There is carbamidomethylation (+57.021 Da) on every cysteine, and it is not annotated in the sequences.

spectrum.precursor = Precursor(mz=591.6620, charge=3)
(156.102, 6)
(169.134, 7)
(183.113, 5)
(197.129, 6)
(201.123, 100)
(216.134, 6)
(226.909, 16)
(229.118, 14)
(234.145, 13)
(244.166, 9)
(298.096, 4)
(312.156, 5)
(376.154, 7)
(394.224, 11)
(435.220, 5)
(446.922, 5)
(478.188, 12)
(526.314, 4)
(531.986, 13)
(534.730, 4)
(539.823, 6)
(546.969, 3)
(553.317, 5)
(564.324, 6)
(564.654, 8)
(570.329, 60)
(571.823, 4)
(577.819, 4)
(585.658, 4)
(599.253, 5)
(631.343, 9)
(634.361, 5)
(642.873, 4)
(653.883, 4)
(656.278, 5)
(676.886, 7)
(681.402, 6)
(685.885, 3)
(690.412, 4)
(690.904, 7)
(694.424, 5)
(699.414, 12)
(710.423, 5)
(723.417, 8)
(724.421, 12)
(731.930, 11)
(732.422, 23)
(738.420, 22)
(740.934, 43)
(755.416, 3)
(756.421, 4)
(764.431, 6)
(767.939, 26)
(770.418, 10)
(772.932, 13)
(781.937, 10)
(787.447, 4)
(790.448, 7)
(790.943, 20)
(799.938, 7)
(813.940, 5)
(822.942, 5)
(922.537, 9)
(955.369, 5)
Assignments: 234.145 y2, 435.220 y4, 631.343 y6, 787.447 y7, 394.224 y7^2, 642.873 y11^2, 699.414 y12^2, 772.932 y13^2, 553.317 y14^3, 229.118 b2, 376.154 b3, 571.823 b9^2, 770.418 b13^2, 813.940 b14^2, 216.134 y2-H2O, 577.819 y10-NH3^2, 634.361 y11-NH3^2, 690.412 y12-H2O^2, 690.904 y12-NH3^2, 740.934 y13-CH4SO^2, 312.156 b3-CH4SO, 694.424 b6-CH4SO, 922.537 b8-CH4SO, 201.123 a2, 570.329 p-CH4SO^3, 585.658 p-H2O^3
Interpretation: DIM[Oxidation]LIRLDRPVSNSK
Confidence: 99%
Alternative assignments: none found
PTMs: oxidation on M3
Share of listed intensity explained: 54%
Bond coverage: 9 of 14
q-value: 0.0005
Precursor neutral mass: 1771.964 Da
Residues the ladder does not order: I5-D8, P10-V11, S12-N13

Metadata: Proteolysis was carried out with trypsin. Fragmentation by HCD; spectra measured on Orbitrap Exploris 480.